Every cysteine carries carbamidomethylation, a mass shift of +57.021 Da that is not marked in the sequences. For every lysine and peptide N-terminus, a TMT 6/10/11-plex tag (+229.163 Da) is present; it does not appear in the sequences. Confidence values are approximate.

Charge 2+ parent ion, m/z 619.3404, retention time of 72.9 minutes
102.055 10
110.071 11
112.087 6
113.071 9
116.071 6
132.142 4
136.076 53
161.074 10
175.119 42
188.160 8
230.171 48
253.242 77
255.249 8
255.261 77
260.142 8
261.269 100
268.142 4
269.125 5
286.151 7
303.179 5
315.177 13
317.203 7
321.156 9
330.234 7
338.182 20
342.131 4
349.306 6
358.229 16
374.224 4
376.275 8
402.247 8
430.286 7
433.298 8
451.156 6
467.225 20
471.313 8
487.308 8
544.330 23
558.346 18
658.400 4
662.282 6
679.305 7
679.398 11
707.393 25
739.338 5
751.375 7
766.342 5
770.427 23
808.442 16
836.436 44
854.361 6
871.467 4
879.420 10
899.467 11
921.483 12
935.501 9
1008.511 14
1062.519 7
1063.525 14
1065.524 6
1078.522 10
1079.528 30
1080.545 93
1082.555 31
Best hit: SGLGYEVQR
Confidence: high
Modifications: only the fixed ones
Precursor error: -0.2 ppm
Cleavages seen: 8 of 8
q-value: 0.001
Protein: Transgelin-like protein-5 (A0A0K0YB23)
Protein positions: 8-16
Species: Mytilus galloprovincialis
Precursor neutral mass: 1236.666 Da
Order not shown by the fragments: none
Fragment assignments:
175.119,y1
303.179,y2
402.247,y3
751.375,y6
921.483,y8
317.203,b1
374.224,b2
487.308,b3
544.330,b4
707.393,b5
836.436,b6
935.501,b7
286.151,y2-NH3
679.398,a5
808.442,a6
102.055,Imm-E
112.087,Imm-R-NH3
136.076,Imm-Y
230.171,tag ion

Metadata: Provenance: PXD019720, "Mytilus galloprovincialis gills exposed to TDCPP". Sample from Mytilus galloprovincialis. Sample details: run type: fraction series; material: gills; mixed conditions: control, solvent control (acetone) and TDCPP 10 µg/L at 7 and 28 days; extract: high pH reversed-phase peptide fraction; fraction: fraction 2. Proteins were subjected to digestion with trypsin. Run on LTQ Orbitrap Elite.